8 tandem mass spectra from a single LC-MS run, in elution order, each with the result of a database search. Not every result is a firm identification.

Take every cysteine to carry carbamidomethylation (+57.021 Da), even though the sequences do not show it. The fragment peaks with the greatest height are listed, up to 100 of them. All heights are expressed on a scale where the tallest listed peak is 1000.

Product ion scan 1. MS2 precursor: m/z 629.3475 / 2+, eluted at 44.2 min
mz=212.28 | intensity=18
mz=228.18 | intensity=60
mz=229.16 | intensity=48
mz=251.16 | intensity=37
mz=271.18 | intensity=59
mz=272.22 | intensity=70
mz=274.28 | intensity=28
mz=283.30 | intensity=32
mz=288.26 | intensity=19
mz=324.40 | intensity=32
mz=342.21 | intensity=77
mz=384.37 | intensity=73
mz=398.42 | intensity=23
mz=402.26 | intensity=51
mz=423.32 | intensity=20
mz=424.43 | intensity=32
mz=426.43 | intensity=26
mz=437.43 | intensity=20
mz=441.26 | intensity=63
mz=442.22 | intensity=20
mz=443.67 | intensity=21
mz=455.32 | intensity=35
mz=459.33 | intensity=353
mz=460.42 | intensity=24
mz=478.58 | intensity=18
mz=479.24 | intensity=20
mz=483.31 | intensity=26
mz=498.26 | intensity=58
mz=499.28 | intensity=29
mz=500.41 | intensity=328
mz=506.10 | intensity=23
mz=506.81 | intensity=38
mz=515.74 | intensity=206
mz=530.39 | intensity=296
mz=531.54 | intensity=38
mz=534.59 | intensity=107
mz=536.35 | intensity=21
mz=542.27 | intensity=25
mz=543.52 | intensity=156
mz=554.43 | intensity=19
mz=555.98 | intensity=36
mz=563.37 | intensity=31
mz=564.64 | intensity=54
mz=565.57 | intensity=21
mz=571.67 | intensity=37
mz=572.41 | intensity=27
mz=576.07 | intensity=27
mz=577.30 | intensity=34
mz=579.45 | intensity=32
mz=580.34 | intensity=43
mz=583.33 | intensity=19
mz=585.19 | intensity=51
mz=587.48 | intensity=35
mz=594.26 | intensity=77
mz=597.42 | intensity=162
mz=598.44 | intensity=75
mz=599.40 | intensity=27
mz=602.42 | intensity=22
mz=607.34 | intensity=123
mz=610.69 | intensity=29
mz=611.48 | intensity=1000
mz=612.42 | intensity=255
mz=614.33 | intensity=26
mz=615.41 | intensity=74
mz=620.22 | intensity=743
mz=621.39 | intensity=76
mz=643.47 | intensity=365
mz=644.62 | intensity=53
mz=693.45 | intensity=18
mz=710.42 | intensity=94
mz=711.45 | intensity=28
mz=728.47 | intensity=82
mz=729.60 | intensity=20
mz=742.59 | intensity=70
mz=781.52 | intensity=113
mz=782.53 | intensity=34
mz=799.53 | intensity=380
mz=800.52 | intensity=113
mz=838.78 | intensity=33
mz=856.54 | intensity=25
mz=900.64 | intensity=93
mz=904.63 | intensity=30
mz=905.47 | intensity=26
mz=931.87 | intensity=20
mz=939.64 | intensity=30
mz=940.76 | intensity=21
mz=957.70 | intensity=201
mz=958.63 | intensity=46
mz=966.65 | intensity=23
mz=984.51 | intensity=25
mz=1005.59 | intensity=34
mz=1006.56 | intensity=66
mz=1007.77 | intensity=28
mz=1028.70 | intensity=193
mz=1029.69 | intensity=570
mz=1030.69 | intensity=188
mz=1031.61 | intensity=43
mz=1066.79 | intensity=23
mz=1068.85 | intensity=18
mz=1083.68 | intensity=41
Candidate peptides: {"ATQGTGVIAGGAVR": "99%"}
Precursor mass error: -2.6 ppm
Share of listed intensity explained: 44%
Peak labels: y2 +VR (274.28); y4 +GA (402.26); y6 +AG (530.39); y7 +I (643.47); y8 +V (742.59); y9 +G (799.53); y10 +T (900.64); y11 +G (957.70); y12++ +Q (543.52); b7 (615.41); b8 +I (728.47); b10 +AG (856.54); b12 +GA (984.51); b13 +V (1083.68); y11-H2O (939.64); y12-H2O++ (534.59); b3-H2O (283.30); b6-H2O (498.26); b7-H2O (597.42); b8-H2O (710.42); b9-H2O (781.52); b12-H2O (966.65); y5 or b5 (459.33); parent-H2O++ (620.22); y6 13C (531.54); y7 13C (644.62); b8 13C (729.60); y9 13C (800.52); y11-H2O 13C (940.76); y11 13C (958.63)

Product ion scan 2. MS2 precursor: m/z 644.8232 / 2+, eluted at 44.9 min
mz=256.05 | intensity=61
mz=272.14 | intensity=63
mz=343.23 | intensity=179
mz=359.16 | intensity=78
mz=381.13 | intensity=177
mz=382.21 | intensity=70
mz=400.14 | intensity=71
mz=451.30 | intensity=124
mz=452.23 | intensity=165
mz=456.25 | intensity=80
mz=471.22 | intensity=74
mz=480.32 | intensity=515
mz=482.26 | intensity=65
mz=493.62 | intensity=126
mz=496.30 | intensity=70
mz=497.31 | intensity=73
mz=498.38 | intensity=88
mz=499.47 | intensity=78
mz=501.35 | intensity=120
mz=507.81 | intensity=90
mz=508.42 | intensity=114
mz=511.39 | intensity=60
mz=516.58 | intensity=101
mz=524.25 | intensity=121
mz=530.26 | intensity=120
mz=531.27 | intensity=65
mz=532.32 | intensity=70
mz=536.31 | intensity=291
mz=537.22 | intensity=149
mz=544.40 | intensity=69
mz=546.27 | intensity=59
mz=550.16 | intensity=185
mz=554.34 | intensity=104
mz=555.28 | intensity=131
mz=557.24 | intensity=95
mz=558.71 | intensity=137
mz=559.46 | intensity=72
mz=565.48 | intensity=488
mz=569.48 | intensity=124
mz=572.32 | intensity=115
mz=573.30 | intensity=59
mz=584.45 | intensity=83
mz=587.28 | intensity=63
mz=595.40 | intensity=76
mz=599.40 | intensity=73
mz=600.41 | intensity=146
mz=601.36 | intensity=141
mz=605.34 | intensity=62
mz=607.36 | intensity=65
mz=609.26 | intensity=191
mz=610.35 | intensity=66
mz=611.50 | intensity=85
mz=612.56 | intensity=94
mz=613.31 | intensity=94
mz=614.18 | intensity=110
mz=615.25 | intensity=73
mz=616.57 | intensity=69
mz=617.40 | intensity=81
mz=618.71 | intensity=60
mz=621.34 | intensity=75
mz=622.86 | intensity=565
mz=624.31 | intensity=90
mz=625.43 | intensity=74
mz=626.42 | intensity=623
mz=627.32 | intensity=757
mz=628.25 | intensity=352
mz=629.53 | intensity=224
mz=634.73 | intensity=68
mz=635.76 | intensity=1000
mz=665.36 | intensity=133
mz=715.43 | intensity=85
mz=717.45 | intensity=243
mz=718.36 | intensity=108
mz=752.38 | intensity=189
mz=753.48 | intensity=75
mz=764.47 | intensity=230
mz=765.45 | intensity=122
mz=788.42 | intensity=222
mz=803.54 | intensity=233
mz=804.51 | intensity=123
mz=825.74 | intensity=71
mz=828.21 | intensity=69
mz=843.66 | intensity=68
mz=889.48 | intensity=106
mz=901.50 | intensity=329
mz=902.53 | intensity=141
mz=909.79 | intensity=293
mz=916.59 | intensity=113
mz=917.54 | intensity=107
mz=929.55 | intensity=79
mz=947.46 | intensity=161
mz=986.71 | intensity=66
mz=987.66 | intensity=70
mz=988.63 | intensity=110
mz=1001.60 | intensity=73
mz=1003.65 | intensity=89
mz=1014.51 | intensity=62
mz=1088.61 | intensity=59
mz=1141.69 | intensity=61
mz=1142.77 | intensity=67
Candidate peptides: {"ASDIHVEPYEK via the M+1 peak": "90%"}
Share of listed intensity explained: 26%
Peak labels: y4 (536.31); y5 +E (665.36); y6 +V (764.47); y7 +H (901.50); y7++ (451.30); y8 +I (1014.51); y8++ (507.81); y9++ +D (565.48); b5 (524.25); b7 +VE (752.38); b10 +PYE (1141.69); b3-H2O (256.05); b6-H2O (605.34); a4 (359.16); a5 (496.30); a6 (595.40); parent-H2O++ (635.76); b7 13C (753.48); y6 13C (765.45); y7 13C (902.53)

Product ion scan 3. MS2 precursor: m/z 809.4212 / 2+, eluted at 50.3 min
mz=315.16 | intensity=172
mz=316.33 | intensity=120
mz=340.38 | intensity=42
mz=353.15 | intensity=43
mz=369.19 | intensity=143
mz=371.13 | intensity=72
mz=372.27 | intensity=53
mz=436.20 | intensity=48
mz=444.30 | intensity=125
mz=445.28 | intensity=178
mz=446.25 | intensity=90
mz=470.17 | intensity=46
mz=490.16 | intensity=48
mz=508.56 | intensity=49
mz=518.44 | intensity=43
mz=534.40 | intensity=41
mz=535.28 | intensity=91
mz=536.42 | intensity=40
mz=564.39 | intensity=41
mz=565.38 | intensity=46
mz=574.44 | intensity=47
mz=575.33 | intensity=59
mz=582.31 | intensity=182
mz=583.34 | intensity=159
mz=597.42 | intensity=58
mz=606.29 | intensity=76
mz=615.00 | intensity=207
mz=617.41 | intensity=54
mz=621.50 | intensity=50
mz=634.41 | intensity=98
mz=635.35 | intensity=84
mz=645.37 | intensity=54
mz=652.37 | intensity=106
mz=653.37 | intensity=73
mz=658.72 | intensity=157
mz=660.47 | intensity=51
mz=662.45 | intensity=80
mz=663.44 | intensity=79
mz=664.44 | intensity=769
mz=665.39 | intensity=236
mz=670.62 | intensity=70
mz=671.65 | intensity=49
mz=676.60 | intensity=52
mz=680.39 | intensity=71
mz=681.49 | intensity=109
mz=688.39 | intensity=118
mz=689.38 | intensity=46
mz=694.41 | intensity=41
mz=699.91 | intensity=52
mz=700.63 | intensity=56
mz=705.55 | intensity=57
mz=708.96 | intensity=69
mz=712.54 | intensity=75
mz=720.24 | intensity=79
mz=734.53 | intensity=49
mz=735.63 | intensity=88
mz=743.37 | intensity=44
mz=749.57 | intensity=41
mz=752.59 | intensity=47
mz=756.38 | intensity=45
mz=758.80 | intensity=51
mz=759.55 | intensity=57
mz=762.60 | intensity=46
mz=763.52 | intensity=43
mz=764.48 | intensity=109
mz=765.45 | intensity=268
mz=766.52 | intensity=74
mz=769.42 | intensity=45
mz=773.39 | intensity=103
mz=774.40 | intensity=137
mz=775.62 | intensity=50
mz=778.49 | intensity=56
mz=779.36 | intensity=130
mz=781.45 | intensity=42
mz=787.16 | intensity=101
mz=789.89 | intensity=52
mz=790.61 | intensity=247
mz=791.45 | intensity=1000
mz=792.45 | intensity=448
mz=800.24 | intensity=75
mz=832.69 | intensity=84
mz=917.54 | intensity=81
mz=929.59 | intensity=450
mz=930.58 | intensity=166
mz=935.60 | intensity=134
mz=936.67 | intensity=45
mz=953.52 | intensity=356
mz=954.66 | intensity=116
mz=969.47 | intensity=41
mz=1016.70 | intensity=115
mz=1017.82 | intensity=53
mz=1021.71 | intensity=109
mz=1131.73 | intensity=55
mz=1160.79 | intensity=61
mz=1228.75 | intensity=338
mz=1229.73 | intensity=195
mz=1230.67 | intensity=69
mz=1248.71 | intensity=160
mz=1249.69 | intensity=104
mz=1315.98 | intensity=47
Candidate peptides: {"LSTSPDSPPAPPTPPR via the M+1 peak": "99%"}
Share of listed intensity explained: 34%
Peak labels: y3 +PPR (369.19); y6 +PPT (664.44); y9 +PPA (929.59); y10 +S (1016.70); y11 +D (1131.73); y12 +P (1228.75); y12++ (615.00); y14++ +TS (708.96); b7 (688.39); b10 +PPA (953.52); b13 +PPT (1248.71); b10-H2O (935.60); a7 (660.47); y6 13C (665.39); b7 13C (689.38); y9 13C (930.58); b10-H2O 13C (936.67); b10 13C (954.66); y10 13C (1017.82); y12 13C (1229.73); b13 13C (1249.69)

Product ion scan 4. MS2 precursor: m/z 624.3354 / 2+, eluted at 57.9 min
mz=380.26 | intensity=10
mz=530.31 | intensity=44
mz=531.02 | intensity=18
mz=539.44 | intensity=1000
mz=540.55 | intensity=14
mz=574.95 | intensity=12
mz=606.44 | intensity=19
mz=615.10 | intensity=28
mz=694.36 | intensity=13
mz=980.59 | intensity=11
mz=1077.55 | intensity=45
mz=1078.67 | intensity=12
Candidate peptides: {"VAPGTQFTGELK": "90%"}
Precursor mass error: +0.4 ppm
Share of listed intensity explained: 88%
Peak labels: y10 (1077.55); y10++ (539.44); parent-H2O++ (615.10); y10 13C (1078.67)

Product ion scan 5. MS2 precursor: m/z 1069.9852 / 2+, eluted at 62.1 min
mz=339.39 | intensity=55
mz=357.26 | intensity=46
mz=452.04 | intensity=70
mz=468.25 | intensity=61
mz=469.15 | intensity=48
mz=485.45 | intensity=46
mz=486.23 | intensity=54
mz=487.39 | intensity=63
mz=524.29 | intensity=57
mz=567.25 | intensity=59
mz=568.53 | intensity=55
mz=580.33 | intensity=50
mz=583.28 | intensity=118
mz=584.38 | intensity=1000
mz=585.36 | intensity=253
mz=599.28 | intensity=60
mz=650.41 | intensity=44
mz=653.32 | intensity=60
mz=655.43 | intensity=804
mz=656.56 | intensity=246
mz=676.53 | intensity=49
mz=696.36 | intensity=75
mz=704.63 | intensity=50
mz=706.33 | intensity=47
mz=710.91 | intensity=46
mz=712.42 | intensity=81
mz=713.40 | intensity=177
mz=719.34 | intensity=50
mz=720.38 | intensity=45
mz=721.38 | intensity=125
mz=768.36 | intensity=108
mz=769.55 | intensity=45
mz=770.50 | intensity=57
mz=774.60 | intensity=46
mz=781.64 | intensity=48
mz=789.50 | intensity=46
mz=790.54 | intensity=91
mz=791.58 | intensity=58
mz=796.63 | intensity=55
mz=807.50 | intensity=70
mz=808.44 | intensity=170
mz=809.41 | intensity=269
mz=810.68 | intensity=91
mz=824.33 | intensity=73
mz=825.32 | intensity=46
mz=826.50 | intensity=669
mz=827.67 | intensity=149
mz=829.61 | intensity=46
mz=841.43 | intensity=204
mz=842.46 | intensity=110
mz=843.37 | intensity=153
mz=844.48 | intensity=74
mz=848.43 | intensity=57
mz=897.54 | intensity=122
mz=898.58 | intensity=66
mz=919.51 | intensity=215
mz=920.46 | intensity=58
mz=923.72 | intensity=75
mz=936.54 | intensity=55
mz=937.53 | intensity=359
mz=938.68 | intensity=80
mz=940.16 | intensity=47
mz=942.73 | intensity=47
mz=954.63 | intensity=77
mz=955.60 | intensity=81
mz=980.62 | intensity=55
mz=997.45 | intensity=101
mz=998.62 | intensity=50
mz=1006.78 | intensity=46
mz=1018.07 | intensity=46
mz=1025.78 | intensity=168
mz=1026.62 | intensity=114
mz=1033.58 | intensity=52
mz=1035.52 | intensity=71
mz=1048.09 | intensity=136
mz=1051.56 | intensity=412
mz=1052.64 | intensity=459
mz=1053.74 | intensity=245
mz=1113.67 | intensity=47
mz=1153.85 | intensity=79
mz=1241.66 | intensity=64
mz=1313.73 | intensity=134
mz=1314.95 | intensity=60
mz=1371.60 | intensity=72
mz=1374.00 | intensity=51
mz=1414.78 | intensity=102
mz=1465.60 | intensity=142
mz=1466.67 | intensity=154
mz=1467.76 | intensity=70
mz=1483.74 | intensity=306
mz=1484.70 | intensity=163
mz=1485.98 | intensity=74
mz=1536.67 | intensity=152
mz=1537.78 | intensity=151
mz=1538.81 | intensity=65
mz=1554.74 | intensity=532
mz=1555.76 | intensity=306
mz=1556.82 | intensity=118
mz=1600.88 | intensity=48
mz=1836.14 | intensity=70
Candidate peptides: {"FTECDATCQQEIAPALQR via the M+1 peak": "99%"}
Share of listed intensity explained: 43%
Peak labels: y4 (487.39); y5 +P (584.38); y6 +A (655.43); y7 +I (768.36); y8 +E (897.54); y9 +Q (1025.78); y10 +Q (1153.85); y11 +C (1313.73); y12 +T (1414.78); y13 +A (1485.98); y14 +D (1600.88); b5 (653.32); b9 (1113.67); b10 +Q (1241.66); b12 +EI (1483.74); b13 +A (1554.74); b6-H2O (706.33); b7-H2O (807.50); b12-H2O (1465.60); b12-NH3 (1466.67); b13-H2O (1536.67); a6 (696.36); y5 13C (585.36); y6 13C (656.56); y7 13C (769.55); y8 13C (898.58); y9 13C (1026.62); b12 13C (1484.70); b13 13C (1555.76)

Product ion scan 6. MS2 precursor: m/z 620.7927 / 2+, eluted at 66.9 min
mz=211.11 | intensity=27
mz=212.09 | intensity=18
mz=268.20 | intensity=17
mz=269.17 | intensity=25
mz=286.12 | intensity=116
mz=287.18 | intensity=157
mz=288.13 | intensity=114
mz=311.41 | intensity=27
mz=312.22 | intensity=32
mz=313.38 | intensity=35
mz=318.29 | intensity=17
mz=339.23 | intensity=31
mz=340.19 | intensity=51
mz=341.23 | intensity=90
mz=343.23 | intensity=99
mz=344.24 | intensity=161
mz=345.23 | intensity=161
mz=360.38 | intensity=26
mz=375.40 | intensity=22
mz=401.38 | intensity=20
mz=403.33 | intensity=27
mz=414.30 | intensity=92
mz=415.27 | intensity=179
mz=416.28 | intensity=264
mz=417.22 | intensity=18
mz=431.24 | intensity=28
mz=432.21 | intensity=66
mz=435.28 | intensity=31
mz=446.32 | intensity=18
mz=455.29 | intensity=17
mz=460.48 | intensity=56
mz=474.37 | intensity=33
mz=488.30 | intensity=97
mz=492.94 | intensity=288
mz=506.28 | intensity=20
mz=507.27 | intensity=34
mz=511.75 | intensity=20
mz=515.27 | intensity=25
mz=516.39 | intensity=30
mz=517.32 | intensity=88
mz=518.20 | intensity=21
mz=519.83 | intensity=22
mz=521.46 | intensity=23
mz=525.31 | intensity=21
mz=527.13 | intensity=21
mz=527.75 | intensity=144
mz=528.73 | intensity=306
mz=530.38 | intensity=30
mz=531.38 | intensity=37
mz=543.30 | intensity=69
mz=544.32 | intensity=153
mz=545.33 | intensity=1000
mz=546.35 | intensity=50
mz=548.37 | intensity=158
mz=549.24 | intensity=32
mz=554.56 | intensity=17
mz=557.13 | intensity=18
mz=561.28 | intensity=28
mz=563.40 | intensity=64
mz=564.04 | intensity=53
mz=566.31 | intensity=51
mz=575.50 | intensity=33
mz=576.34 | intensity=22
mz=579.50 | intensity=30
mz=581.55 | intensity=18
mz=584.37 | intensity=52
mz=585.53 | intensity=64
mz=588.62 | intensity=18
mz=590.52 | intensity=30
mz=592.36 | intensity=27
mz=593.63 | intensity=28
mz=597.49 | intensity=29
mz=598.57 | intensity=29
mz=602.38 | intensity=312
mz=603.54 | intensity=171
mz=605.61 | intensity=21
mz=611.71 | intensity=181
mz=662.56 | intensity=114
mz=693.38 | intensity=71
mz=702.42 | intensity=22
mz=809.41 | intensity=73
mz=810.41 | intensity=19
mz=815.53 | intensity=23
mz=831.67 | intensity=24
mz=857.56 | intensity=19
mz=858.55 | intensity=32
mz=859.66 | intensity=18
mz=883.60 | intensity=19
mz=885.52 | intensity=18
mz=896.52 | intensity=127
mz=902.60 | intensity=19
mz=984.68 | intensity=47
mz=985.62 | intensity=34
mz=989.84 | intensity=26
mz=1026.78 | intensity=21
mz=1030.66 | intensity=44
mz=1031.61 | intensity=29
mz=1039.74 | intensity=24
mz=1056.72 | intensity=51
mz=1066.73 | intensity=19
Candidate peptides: {"ALCSFNPEFR": "99%"}
Precursor mass error: +0.2 ppm
Share of listed intensity explained: 24%
Peak labels: y4 (548.37); y5 +N (662.56); y6 +F (809.41); y7 +S (896.52); y8++ +C (528.73); b3 +ALC (345.23); b4 +S (432.21); b6 +FN (693.38); y4-H2O (530.38); y4-NH3 (531.38); b4-H2O (414.30); b4-NH3 (415.27); b5-H2O (561.28); parent-H2O++ (611.71); y4 13C (549.24); y6 13C (810.41)

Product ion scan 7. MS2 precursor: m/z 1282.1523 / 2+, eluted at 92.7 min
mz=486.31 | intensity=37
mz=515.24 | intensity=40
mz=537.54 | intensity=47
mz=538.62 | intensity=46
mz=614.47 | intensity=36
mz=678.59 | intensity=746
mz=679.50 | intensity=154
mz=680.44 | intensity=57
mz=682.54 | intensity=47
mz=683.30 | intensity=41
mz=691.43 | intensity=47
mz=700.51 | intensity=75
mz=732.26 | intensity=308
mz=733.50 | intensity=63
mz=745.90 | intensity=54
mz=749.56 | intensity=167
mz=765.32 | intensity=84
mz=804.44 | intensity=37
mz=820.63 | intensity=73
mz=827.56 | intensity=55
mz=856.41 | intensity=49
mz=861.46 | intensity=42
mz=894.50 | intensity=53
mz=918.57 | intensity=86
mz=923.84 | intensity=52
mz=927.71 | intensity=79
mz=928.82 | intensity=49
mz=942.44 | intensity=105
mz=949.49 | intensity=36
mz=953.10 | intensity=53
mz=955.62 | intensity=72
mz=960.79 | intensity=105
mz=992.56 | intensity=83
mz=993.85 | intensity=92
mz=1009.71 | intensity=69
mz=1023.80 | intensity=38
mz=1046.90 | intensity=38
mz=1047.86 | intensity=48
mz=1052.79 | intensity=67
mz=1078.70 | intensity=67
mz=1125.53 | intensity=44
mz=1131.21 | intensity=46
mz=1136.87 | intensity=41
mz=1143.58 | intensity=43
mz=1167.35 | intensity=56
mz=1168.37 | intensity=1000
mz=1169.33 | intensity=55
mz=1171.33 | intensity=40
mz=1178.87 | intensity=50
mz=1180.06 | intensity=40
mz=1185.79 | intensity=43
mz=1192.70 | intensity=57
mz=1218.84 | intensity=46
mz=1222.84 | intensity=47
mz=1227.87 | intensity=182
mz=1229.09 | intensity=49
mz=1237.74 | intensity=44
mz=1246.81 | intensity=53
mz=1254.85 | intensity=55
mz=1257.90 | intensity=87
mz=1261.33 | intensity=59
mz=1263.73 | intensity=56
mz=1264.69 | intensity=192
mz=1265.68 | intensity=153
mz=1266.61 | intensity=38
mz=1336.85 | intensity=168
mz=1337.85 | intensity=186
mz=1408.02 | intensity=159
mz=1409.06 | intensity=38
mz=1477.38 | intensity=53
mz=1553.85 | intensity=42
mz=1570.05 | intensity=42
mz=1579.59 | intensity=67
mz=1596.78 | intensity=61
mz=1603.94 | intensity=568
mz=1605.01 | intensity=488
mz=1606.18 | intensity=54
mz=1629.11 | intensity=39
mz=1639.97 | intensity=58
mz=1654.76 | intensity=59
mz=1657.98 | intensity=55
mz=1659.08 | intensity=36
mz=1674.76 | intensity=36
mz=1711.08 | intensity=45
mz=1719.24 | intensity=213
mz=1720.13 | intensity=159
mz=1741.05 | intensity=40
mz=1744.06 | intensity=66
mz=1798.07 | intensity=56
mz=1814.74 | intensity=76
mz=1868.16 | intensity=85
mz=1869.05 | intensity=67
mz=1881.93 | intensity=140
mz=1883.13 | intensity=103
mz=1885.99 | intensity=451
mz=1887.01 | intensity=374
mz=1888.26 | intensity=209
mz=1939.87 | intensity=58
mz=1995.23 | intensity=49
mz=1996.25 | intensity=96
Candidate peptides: {"EVPGADLYDPVAGTWTAAAPPLVPR": "99%"}
Precursor mass error: -8.5 ppm
Share of listed intensity explained: 57%
Peak labels: y6 (678.59); y7 +A (749.56); y8 +A (820.63); y10 +TA (992.56); y11 +W (1178.87); y13 +GT (1336.85); y14 +A (1408.02); y16 +PV (1603.94); y17 +D (1719.24); y18 +Y (1881.93); y19 +L (1995.23); y23++ (1168.37); b7 (682.54); b9 +YD (960.79); b12 +PVA (1227.87); b17 (1744.06); b19 +AA (1885.99); b8-H2O (827.56); b9-H2O (942.44); b15-H2O (1553.85); b16-H2O (1654.76); b19-H2O (1868.16); y6 13C (679.50); y11 13C (1180.06); y14 13C (1409.06); y16 13C (1605.01); y17 13C (1720.13); b19-H2O 13C (1869.05); y18 13C (1883.13); b19 13C (1887.01)

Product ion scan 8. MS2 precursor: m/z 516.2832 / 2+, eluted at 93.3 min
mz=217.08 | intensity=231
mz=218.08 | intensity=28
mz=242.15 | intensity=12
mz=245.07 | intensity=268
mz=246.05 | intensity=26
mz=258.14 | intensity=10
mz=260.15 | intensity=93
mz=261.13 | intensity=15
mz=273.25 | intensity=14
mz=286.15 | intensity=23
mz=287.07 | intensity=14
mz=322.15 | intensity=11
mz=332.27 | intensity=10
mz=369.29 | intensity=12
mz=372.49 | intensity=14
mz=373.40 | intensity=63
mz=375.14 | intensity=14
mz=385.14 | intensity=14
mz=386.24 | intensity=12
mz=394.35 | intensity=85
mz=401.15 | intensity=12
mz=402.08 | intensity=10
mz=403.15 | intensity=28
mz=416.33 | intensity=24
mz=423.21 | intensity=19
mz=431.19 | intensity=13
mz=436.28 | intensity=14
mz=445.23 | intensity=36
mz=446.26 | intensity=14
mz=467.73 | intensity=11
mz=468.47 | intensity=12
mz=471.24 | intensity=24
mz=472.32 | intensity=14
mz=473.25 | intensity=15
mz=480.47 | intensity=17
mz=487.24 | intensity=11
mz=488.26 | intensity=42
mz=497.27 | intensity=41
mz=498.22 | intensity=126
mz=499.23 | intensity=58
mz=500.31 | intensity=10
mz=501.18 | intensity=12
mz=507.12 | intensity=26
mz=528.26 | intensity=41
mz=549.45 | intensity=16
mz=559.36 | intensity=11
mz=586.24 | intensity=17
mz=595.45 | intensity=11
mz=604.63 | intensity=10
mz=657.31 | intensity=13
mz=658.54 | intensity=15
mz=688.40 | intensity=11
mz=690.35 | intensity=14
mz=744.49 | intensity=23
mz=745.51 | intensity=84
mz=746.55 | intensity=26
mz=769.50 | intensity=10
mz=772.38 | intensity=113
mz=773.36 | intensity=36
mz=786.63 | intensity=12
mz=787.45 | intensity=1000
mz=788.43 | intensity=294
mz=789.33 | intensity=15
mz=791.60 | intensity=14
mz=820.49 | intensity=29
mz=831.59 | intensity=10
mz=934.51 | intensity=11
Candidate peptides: {"PFPMLADIK": "50%", "PFPMLADLK": "50%"}
Leucine and isoleucine cannot be told apart here.
Peak labels for the leading candidate: y2 +IK (260.15); y7 (787.45); y7++ (394.35); b2 +PF (245.07); b7 (772.38); a2 (217.08); a4 (445.23); a7 (744.49); b7 13C (773.36); y7 13C (788.43)

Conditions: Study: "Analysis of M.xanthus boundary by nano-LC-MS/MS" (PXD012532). Organism(s): Myxococcus xanthus DK 1622. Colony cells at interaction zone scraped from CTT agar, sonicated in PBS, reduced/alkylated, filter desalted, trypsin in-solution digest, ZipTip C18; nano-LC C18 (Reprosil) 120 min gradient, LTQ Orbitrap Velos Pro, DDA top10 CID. Sample conditions: strain: DK1622; material: colony cells from interaction zone; medium: CTT agar (1.5%); pairing: wild type with wild type (non-boundary); genotype: wild type. Proteins were cut into peptides with trypsin. Instrument used: LTQ Orbitrap Velos. Fragmentation used: CID. MS2 resolution: low (0.5 m/z tolerance).